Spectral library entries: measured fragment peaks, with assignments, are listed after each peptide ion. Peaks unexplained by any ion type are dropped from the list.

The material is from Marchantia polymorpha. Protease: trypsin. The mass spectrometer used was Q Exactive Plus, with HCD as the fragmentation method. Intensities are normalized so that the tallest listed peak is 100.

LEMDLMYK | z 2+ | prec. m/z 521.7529
102.055	13	imm(E)
104.053	9	imm(M)
129.102	16	y_1-H2O
136.075	11	imm(Y)
147.113	20	y_1
215.138	100	a_2
243.133	49	b_2
310.175	44	y_2
360.158	36	internal-MDL
441.216	21	y_3
489.197	9	b_4
554.300	20	y_4
669.325	18	y_5
800.365	71	y_6
911.390	10	y_7-H2O
929.399	33	y_7
Posterior probability: 99%

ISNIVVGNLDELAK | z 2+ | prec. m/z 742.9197
129.102	6	y_1-H2O
147.112	10	y_1
173.128	5	a_2
183.112	6	b_2-H2O
185.164	7	internal-IV-CO
200.139	30	y_2-H2O
201.123	12	b_2
202.082	17	internal-SN
213.159	8	internal-IV
218.149	8	y_2
228.134	18	internal-NI
287.171	6	a_3
297.154	28	b_3-H2O
315.165	90	b_3
327.201	10	internal-NIV
331.233	9	y_3
400.255	41	a_4
414.234	31	internal-SNIV
428.250	32	b_4
460.276	12	y_4
499.321	7	a_5
527.320	15	b_5
575.303	10	y_5
802.426	9	y_7
859.450	82	y_8
958.518	100	y_9
1057.588	87	y_10
1170.673	10	y_11
Posterior probability: 99%

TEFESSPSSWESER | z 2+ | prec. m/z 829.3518
120.081	26	imm(F)
175.118	27	y_1
203.102	26	a_2
231.097	54	b_2
277.116	24	internal-EF
364.151	12	internal-FES
378.163	18	b_3
793.351	13	y_6
977.428	100	y_8
1064.465	26	y_9
1151.493	63	y_10
1280.531	27	y_11
Posterior probability: 99%

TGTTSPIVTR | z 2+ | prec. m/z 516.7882
131.081	12	a_2
157.097	13	internal-SP-CO
159.076	33	b_2
175.107	22	internal-TT-CO
175.119	54	y_1
185.092	19	internal-SP
203.102	16	internal-TT
242.114	13	b_3-H2O
260.124	13	b_3
293.189	21	y_5^2+
343.161	10	b_4-H2O
457.259	15	y_9-H2O^2+
585.371	100	y_5
672.404	62	y_6
773.451	44	y_7
874.501	15	y_8
Posterior probability: 99%